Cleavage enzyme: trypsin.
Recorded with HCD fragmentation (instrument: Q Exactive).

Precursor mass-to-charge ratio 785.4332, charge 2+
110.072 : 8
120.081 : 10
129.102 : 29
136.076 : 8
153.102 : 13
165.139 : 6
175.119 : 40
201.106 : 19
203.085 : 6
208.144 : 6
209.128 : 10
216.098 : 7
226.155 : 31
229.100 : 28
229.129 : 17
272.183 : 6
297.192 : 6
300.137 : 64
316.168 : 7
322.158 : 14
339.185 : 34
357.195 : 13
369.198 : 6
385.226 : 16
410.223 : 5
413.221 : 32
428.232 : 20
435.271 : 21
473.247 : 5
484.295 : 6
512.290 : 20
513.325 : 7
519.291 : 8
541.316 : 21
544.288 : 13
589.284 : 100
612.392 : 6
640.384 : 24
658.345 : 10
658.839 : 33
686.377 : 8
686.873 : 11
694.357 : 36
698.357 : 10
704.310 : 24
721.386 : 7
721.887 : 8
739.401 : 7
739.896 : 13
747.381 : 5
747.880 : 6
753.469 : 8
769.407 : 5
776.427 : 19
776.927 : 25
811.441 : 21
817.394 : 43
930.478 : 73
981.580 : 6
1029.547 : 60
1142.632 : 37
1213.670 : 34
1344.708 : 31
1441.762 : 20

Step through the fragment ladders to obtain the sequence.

A precursor at m/z 785.4332 with charge 2+ means a neutral mass of 1568.852 Da.

The y ladder begins at 19.018 (water plus a proton) and is read from the C-terminus:
y1 175.119: +156.101 = R
y3 369.198: +194.079 = a gap that could be G + H
y5 589.284: +220.086 = a gap that could be G + Y
y6 704.310: +115.026 = D
y7 817.394: +113.084 = L/I
y8 930.478: +113.084 = L/I
y9 1029.547: +99.069 = V
y10 1142.632: +113.085 = L/I
y11 1213.670: +71.038 = A
y12 1344.708: +131.038 = M
y13 1441.762: +97.054 = P
MH+ exceeds the last y ion by 128.10, corresponding to K

The b-ion series, read from the N-terminus, with a start of 1.007 (one proton):
b2 226.155: +225.148 = a gap that could be K + P
b3 357.195: +131.040 = M
b4 428.232: +71.037 = A
b5 541.316: +113.084 = L/I
b6 640.384: +99.068 = V
b7 753.469: +113.085 = L/I
b9 981.580: +228.111 = a gap that could be D + L/I, or E + V, or M + P

The steps fix KPMALVLLD[220.086 Da][194.079 Da]R, where a mass stands for residues that they leave open. Leu and Ile weigh the same, so both are written L.

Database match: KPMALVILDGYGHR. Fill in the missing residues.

220.086 Da is GY, whose residues add up to 220.085.
194.079 Da is GH, whose residues add up to 194.080.
Peptide mass: 1568.850 Da (calculated).

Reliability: 99%
Labelled peaks:
110.072: imm H
136.076: imm Y
175.119: y1+
201.106: int. PM-CO
203.085: int. MA
208.144: b2-H2O+
209.128: b2-NH3+
226.155: b2+
229.100: int. PM
300.137: int. PMA
316.168: int. MAL
339.185: b3-H2O+
357.195: b3+
369.198: y3+
410.223: b4-H2O+
413.221: int. PMAL
428.232: b4+
512.290: int. PMALV
513.325: a5+
541.316: b5+
589.284: y5+
612.392: a6+
640.384: b6+
704.310: y6+
721.386: y13++
721.887: y13++ iso1
753.469: b7+
776.427: prec-H2O++
776.927: prec-H2O++ iso1
817.394: y7+
930.478: y8+
981.580: b9+
1029.547: y9+
1142.632: y10+
1213.670: y11+
1344.708: y12+
1441.762: y13+